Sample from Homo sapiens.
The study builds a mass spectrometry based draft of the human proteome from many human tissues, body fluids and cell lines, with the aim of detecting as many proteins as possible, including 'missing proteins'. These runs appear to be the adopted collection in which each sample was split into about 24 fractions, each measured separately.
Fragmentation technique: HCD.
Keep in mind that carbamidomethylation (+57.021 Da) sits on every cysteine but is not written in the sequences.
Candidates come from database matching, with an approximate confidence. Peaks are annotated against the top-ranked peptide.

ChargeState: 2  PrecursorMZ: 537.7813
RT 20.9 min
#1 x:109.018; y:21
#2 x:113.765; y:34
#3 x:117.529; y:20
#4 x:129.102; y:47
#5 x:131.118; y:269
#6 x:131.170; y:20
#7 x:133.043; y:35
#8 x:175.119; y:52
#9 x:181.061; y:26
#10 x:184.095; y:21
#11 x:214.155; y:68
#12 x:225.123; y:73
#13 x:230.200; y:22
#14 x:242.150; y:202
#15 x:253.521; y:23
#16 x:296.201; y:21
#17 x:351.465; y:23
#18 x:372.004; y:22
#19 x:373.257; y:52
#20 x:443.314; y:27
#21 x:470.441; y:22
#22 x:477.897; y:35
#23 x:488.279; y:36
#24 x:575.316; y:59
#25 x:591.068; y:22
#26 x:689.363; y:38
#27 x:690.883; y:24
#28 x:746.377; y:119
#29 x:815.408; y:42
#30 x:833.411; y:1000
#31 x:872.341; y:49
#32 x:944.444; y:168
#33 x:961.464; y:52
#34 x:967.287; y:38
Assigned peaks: {"y1": 175.119, "y3": 373.257, "y4": 488.279, "y5": 575.316, "y6": 689.363, "y7": 746.377, "y8": 833.411, "y9": 961.464, "b2": 242.150, "y8-H2O": 815.408, "y9-NH3": 944.444, "b2-NH3": 225.123, "a2": 214.155}
Assignment: LQSGNSDVVR (confidence 0.99)
Mods: none | Molecular formula: C43H75N15O17 | Calculated monoisotopic mass: 1073.5465 Da | Error: +1.4 ppm | Intensity explained: 70% | Bonds covered: 8 of 9 | Source protein: Plakophilin-1 (PKP1, Q13835) | Protein positions: 604-613 | Precursor neutral mass: 1073.548 Da | Residues the ladder does not order: none